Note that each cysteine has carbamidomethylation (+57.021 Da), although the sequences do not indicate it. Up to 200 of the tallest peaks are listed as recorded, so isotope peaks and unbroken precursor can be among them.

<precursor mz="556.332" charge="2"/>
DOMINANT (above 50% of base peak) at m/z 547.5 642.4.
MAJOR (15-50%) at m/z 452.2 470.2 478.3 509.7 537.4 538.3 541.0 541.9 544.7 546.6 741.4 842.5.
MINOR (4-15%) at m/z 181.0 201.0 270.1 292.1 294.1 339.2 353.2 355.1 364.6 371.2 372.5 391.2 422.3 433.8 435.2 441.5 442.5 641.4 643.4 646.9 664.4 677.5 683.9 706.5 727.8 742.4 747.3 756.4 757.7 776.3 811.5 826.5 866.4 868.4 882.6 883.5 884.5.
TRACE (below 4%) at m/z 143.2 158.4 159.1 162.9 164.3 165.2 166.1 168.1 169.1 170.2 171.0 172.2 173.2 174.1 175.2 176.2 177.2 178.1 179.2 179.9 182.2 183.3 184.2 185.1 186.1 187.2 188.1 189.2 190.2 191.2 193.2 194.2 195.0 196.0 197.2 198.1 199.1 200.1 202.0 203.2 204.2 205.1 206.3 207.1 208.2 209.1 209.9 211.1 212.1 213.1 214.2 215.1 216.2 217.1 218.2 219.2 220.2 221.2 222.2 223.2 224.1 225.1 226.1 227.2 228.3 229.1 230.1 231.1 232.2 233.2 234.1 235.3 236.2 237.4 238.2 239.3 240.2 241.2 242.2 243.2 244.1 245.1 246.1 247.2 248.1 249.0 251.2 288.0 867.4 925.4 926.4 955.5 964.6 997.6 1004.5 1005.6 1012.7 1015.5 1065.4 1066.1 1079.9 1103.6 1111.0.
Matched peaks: y_1 (181.0), a_3 (242.2), b_3 (270.1), y_2 (294.1), b_4-H2O (353.2), b_4 (371.2), y_3 (422.3), b_5-H2O (452.2), b_5 (470.2), y_8(2+) (478.3), prec-H2O(2+) (547.5), y_5 (642.4), y_5+i (643.4), y_6 (741.4), y_6+i (742.4), y_7 (842.5), y_8 (955.5), y_9 (1012.7)
Call: VGLTVGYQIR[Label:13C(6)]
Posterior probability: 99%
Could also be: n/a
Cleavages seen: 8 of 9
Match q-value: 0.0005
Protein's organism: Homo sapiens
Precursor neutral mass: 1110.649 Da
Order taken from the database: G6-Y7

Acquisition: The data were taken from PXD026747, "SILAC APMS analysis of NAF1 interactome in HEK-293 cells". The sample was taken from Homo sapiens. Sample details: strain: Flp-In T-REx 293; material: cells; time: 3 h induction. The peptides result from digestion with trypsin. Instrument used: LTQ Orbitrap Elite. Fragment m/z values are accurate only to about 0.5.